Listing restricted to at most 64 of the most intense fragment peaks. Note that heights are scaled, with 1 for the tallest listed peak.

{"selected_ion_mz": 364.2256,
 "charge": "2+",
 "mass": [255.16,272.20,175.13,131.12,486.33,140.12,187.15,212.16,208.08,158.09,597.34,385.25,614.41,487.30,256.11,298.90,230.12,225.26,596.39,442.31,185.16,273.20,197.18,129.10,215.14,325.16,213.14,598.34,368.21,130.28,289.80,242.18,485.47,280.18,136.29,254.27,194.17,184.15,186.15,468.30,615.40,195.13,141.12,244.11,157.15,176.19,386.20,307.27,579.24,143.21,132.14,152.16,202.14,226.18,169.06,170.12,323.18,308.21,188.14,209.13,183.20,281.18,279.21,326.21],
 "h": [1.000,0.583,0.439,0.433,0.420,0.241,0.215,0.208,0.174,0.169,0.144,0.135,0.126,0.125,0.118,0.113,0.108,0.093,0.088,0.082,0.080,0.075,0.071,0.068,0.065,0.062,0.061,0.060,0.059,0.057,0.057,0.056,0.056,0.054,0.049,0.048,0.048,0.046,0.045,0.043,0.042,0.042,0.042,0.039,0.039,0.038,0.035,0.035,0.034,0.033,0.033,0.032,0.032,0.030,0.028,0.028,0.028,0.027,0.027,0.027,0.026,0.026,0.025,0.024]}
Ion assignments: 175.13: y1; 614.41: y6; 215.14: b2; 385.25: b4; 157.15: y1-H2O; 158.09: y1-NH3; 596.39: y6-H2O; 597.34: y6-NH3; 298.90: y6-H2O++; 197.18: b2-H2O; 187.15: a2; 244.11: a3; 272.20: y2 or b3; 386.20: b4 isotope; 598.34: y6-NH3 isotope; 615.40: y6 isotope
ID: LTGLAPR, probability 0.80; alternatively GLATLPR, probability 0.10
The evidence is split between these peptides.
Observed mass: 726.437 Da

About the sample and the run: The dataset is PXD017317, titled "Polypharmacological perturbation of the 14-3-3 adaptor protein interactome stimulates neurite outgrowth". organism=Rattus norvegicus. Sample details: material: cortical neuron lysate; time: 7 days in vitro; extract: GST-14-3-3 epsilon pull-down. Digestion was done with trypsin. Instrument used: Orbitrap Fusion. Fragment tolerance: 0.5 m/z.